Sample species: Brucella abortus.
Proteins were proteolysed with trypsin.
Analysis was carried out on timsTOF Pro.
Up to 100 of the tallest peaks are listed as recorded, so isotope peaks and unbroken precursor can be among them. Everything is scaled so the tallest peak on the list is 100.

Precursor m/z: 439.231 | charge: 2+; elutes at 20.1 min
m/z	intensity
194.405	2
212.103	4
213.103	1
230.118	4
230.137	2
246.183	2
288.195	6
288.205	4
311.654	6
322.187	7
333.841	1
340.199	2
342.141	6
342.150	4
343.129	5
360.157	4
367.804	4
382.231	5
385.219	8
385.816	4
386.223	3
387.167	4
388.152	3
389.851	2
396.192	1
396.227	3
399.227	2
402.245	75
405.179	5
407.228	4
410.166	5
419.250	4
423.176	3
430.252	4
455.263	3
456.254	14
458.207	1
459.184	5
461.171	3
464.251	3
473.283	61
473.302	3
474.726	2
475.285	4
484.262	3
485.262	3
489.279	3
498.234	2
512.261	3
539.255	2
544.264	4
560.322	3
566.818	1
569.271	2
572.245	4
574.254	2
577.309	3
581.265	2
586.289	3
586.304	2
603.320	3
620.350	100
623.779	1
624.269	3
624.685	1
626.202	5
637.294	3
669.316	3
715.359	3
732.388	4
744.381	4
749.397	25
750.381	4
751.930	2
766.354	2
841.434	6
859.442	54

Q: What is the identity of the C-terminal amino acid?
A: R, that is, arginine.

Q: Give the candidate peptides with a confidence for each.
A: QEFANLR 99%

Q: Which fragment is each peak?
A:
- y5, 620.350
- y3, 402.245
- y4, 473.283
- y6, 749.397
- y4-NH3, 456.254
- y3-NH3, 385.219
- b3, 405.179
- b4-NH3, 459.184
- b3-H2O, 387.167
- a2, 230.118
- y2, 288.205
- b5-H2O, 572.245
- b3-NH3, 388.152
- y5-NH3, 603.320
- y3-NH3 iso1, 386.223
- b4-H2O, 458.207

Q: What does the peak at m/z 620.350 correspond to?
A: m/z 620.350 corresponds to y5, i.e. the last 5 residues (FANLR), charge 1+.

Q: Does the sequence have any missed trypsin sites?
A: No missed sites.

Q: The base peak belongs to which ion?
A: At m/z 620.350 the ion is y5, which denotes the last 5 residues (FANLR), charge 1+.

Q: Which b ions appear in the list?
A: b3.